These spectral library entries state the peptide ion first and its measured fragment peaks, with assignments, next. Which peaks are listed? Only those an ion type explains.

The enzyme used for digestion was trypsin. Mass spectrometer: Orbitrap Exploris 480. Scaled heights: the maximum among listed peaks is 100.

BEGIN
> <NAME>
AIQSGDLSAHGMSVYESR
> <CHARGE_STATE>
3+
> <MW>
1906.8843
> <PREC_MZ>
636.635
| M/Z | I (%) | annotation |
| --- | --- | --- |
| 1723.765 | 17 | y16 |
| 1706.747 | 87 | y16-NH3 |
| 1705.761 | 42 | y16-H2O |
| 1595.710 | 76 | y15 |
| 1577.698 | 11 | y15-H2O |
| 1508.689 | 32 | y14 |
| 1451.654 | 12 | y13 |
| 1336.622 | 35 | y12 |
| 1318.622 | 4 | y12-H2O |
| 1223.547 | 52 | y11 |
| 1205.530 | 6 | y11-H2O |
| 1136.514 | 28 | y10 |
| 1065.478 | 100 | y9 |
| 1047.474 | 4 | y9-H2O |
| 928.418 | 100 | y8 |
| 871.396 | 16 | y7 |
| 853.382 | 13 | y7-H2O |
| 740.357 | 25 | y6 |
| 653.325 | 7 | y5 |
| 568.761 | 4 | y10^2+ |
| 554.257 | 19 | y4 |
| 391.193 | 5 | y3 |
| 313.187 | 5 | b3 |
| 262.151 | 18 | y2 |
| 260.088 | 6 | internal SGD |
| 216.098 | 3 | internal QS |
| 209.103 | 3 | internal AH |
| 185.128 | 15 | b2 |
| 175.119 | 6 | y1 |
| 157.133 | 68 | a2 |
| 136.075 | 8 | imm(Y) |
| 110.071 | 20 | imm(H) |
END
Posterior probability: 0.99